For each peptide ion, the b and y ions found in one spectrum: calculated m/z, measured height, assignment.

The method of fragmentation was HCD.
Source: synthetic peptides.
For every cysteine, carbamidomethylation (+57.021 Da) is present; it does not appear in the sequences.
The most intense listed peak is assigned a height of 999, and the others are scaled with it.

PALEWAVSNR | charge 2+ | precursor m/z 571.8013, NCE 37
169.097, 999 = b2 | 175.119, 203 = y1 |
282.181, 289 = b3 | 289.162, 38 = y2 |
376.194, 183 = y3 | 411.224, 161 = b4 |
475.262, 205 = y4 | 546.299, 449 = y5 |
597.303, 15 = b5 | 668.340, 15 = b6 |
732.379, 863 = y6 | 861.421, 602 = y7 |
974.505, 611 = y8 | 1045.542, 494 = y9

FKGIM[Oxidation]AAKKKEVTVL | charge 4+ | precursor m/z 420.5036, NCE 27
132.102, 999 = y1 | 231.170, 25 = y2 |
276.171, 197 = b2 | 297.159, 24 = b5 2+ |
332.678, 14 = b6 2+ | 333.192, 15 = b3 |
368.197, 3 = b7 2+ | 416.909, 4 = b11 3+ |
431.286, 3 = y4 | 446.276, 31 = b4 |
449.932, 51 = b12 3+ | 468.615, 35 = y13 3+ |
483.615, 366 = b13 3+ | 496.292, 25 = b9 2+ |
511.313, 97 = y14 3+ | 516.637, 901 = b14 3+ |
543.848, 14 = y10 2+ | 560.339, 10 = b10 2+ |
593.312, 9 = b5 | 617.365, 6 = y11 2+ |
624.860, 17 = b11 2+ | 664.349, 13 = b6 |
674.394, 120 = b12 2+ | 702.418, 10 = y13 2+ |
724.918, 78 = b13 2+ | 735.386, 7 = b7

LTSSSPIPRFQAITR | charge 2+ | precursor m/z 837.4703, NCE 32
175.119, 999 = y1 | 215.139, 276 = b2 |
276.167, 155 = y2 | 389.251, 78 = y3 |
460.288, 127 = y4 | 476.235, 67 = b5 |
494.788, 180 = y8 2+ | 573.288, 71 = b6 |
588.346, 53 = y5 | 599.856, 405 = y10 2+ |
643.372, 350 = y11 2+ | 686.372, 63 = b7 |
686.888, 160 = y12 2+ | 730.404, 119 = y13 2+ |
735.415, 216 = y6 | 780.928, 169 = y14 2+ |
939.526, 133 = b9 | 988.569, 41 = y8 |
1198.705, 50 = y10 | 1214.653, 59 = b11 |
1285.690, 236 = b12 | 1398.774, 153 = b13 |
1499.822, 232 = b14